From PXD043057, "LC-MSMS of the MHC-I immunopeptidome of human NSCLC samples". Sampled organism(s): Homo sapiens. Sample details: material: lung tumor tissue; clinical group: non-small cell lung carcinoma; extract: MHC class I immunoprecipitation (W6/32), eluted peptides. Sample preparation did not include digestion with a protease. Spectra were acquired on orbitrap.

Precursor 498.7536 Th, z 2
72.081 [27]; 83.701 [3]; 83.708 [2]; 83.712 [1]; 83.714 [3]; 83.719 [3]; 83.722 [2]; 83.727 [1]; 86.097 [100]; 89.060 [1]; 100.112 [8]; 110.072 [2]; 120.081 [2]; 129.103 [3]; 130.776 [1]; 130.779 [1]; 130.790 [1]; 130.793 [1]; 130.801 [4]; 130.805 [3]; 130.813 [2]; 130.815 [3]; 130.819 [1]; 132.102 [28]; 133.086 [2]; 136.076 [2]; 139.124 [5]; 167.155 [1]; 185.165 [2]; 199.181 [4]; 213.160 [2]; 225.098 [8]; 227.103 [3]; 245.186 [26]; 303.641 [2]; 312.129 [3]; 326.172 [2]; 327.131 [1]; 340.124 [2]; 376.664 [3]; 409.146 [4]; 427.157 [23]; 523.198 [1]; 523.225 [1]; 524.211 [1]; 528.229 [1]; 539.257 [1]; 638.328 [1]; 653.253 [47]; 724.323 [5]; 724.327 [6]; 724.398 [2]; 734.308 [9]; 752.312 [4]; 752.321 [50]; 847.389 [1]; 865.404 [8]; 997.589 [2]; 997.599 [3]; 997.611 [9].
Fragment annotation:
132.102 → y1 +I
245.186 → y2 +L
225.098 → b2 +SH
312.129 → b3 +S
427.157 → b4 +D
524.211 → b5 +P
653.253 → b6 +E
327.131 → b6²⁺
752.321 → b7 +V
376.664 → b7²⁺
865.404 → b8 +L
409.146 → b4-H2O
734.308 → b7-H2O
847.389 → b8-H2O
724.327 → a7
185.165 → internal VL-CO
213.160 → internal VL
227.103 → internal PE
326.172 → internal PEV
340.124 → internal HSD
72.081 → immonium V
86.097 → immonium L/I
110.072 → immonium H
Potential peptides:
* SHSDPEVLI, probability 99%
PTMs: none
Monoisotopic mass: 995.4924 Da
Precursor mass error: +0.3 ppm
Explained intensity: 79%
Bonds covered: 7 of 8
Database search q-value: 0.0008
Protein match: Protein NYNRIN (NYNRIN, Q9P2P1)
Protein's organism: Homo sapiens
Order not fixed by the main ion series: S1-H2